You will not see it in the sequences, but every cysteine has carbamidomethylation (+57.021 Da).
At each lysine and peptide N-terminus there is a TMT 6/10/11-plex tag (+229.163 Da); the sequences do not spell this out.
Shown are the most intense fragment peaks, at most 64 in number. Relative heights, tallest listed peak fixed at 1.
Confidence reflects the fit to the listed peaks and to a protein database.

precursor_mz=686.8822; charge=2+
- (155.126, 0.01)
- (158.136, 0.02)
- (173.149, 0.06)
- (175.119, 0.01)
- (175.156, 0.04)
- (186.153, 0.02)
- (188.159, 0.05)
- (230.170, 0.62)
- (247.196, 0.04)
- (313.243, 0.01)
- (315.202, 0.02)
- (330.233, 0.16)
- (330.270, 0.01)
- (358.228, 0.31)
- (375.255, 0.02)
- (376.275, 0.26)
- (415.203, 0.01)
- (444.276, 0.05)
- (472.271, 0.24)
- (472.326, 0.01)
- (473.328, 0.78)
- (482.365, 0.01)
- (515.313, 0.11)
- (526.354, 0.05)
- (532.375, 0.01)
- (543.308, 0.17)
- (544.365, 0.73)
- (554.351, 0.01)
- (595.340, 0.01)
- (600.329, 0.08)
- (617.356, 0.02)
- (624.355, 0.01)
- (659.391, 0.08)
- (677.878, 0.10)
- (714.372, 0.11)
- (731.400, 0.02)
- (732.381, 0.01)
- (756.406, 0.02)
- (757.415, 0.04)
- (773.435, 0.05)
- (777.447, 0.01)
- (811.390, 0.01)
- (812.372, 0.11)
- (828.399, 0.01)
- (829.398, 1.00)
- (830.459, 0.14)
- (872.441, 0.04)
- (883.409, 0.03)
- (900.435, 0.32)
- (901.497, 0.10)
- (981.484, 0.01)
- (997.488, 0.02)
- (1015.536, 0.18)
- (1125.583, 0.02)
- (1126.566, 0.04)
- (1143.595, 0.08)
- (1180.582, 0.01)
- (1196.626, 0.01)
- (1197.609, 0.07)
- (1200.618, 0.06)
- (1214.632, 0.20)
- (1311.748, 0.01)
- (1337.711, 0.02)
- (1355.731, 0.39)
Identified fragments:
376.275,y1
473.328,y2
544.365,y3
659.391,y4
773.435,y5
830.459,y6
901.497,y7
1015.536,y8
358.228,b1
472.271,b2
543.308,b3
600.329,b4
714.372,b5
829.398,b6
900.435,b7
997.488,b8
526.354,y3-H2O
756.406,y5-NH3
811.390,b6-H2O
812.372,b6-NH3
883.409,b7-NH3
330.233,a1
444.276,a2
515.313,a3
872.441,a7
677.878,parent-H2O 2+
230.170,tag ion
Best candidate: QNAGNDAPK, almost certain, 99%
PTMs: only the fixed ones
Explained intensity: 80%
Bonds covered: 8 of 8
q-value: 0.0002

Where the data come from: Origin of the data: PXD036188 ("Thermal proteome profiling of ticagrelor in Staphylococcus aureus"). The origin of the sample is Staphylococcus aureus. The peptides come from proteins digested with trypsin. What were the spectra measured on? Q Exactive.